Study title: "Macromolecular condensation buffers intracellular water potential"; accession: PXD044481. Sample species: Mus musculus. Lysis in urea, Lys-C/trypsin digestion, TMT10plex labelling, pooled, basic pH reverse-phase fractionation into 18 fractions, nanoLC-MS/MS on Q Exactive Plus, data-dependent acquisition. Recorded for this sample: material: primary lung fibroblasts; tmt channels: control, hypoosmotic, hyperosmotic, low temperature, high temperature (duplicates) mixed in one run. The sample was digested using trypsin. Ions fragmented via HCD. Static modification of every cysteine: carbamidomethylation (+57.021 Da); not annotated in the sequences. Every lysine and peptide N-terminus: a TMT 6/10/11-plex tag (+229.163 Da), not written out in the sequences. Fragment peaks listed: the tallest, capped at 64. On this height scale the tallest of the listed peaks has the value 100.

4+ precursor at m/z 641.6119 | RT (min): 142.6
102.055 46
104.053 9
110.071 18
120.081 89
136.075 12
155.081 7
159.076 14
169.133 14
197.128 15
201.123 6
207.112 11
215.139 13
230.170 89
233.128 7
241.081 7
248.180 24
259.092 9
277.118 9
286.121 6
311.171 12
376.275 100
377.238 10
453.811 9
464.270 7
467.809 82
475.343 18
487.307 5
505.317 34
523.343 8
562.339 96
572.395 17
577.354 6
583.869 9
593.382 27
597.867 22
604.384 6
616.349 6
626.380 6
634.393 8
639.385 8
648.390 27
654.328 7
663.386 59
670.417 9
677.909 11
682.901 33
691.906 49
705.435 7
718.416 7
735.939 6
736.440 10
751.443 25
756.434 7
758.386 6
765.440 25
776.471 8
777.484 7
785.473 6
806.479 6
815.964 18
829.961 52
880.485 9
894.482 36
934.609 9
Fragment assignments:
immonium E	102.055
immonium F	120.081
immonium Y	136.075
int. TG	159.076
int. LT-H2O	197.128
int. SL	201.123
int. LT	215.139
whole tag	230.170
int. EE-H2O	241.081
int. EE	259.092
int. FE	277.118
y1	376.275
b1	377.238
b2	464.270
b4²⁺	467.809
y2-H2O	487.307
y2	505.317
y3	562.339
b3	577.354
b6²⁺	597.867
b7-H2O²⁺	639.385
b7²⁺	648.390
y4	663.386
b8-H2O²⁺	682.901
b8²⁺	691.906
b9-H2O²⁺	756.434
b9²⁺	765.440
y5	776.471
b10²⁺	829.961
b11²⁺	894.482
b4	934.609
Top candidate: FSLKPYTSFEELTGEK (confidence 0.99)
Mods: only the fixed ones; Elemental formula: C111[13C]12H190N21[15N]3O34; Monoisotopic mass: 2562.4190 Da; Share of listed intensity explained: 73%; Protein's organism: Mus musculus; Precursor neutral mass: 2562.418 Da; Order not shown by the fragments: P5-Y6